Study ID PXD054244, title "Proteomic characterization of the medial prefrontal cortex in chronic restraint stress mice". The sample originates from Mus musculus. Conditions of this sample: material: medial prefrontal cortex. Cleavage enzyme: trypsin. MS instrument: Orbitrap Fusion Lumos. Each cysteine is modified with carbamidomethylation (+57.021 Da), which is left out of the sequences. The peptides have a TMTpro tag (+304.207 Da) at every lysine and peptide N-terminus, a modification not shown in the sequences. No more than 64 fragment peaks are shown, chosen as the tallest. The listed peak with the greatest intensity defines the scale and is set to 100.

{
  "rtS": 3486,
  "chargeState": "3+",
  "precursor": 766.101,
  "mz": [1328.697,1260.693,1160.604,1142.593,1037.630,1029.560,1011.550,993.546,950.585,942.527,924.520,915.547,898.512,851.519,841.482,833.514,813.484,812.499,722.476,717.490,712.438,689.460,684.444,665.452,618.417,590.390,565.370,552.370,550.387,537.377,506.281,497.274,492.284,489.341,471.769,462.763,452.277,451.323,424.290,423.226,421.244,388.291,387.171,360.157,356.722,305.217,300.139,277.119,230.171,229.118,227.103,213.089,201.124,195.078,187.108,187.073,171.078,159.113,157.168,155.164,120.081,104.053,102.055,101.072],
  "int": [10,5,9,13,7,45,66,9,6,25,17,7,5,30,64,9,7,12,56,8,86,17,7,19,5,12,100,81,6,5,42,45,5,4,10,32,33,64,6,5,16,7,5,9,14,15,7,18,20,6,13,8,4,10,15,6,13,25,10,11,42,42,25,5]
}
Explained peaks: y1 (451.323), y2 (552.370), y3 (665.452), y4 (722.476), y5 (851.519), y6 (950.585), y7 (1037.630), b2 (565.370), b3 (712.438), b4 (841.482), b5 (942.527), b6 (1029.560), b7 (1160.604), y5-H2O (833.514), b5-H2O (924.520), b6-H2O (1011.550), b7-H2O (1142.593), b9-H2O (1328.697), a1 (424.290), a2 (537.377), a3 (684.444), a4 (813.484), internal-VS-CO (159.113), internal-EG (187.073), internal-VS (187.108), internal-VE-CO (201.124), internal-VE (229.118), internal-FE (277.119), immonium E (102.055), immonium M (104.053), immonium F (120.081), whole tag (305.217)
Possible identities:
1. FIFETSMVSVEGLTK | 0.99
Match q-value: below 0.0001; Protein's organism: Mus musculus; Precursor neutral mass: 2295.281 Da; Residues whose order the peaks leave open: F1-I2